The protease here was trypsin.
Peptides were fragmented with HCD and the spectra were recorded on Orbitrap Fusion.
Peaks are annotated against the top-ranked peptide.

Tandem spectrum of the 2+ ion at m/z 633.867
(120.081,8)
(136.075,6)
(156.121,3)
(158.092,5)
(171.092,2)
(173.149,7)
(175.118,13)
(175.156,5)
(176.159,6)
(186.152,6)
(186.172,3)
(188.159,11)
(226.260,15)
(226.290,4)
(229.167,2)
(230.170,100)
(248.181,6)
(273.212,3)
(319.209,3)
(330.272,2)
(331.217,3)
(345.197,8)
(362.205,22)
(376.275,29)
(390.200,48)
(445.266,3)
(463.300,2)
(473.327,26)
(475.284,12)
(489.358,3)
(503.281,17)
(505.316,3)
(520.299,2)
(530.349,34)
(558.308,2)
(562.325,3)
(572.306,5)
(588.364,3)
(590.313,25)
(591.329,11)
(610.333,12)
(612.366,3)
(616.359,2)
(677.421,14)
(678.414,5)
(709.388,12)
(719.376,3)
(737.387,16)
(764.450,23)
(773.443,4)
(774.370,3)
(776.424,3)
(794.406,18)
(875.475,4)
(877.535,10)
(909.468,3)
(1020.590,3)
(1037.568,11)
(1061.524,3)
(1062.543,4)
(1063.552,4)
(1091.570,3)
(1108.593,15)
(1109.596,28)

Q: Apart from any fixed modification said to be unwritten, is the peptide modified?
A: Yes, a TMT 6/10/11-plex tag on the N-terminus, carbamidomethylation on C1 and a TMT 6/10/11-plex tag on K7.

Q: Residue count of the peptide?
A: Its length is 7 residues.

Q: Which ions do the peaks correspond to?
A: {"immonium F": 120.081, "tag ion": 230.170, "a1": 362.205, "y1": 376.275, "b1": 390.200, "y2": 473.327, "a2": 475.284, "b2": 503.281, "y3": 530.349, "a3": 562.325, "b3-18": 572.306, "b3": 590.313, "y4": 677.421, "a4": 709.388, "b4-18": 719.376, "b4": 737.387, "y5": 764.450, "b5": 794.406, "y6": 877.535}

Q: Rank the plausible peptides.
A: (tmt)-C(cam)ISFGPK(tmt), probability 99%

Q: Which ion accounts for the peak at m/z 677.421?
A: The ion at m/z 677.421 is y4, corresponding to the last 4 residues (FGPK), charge 1+.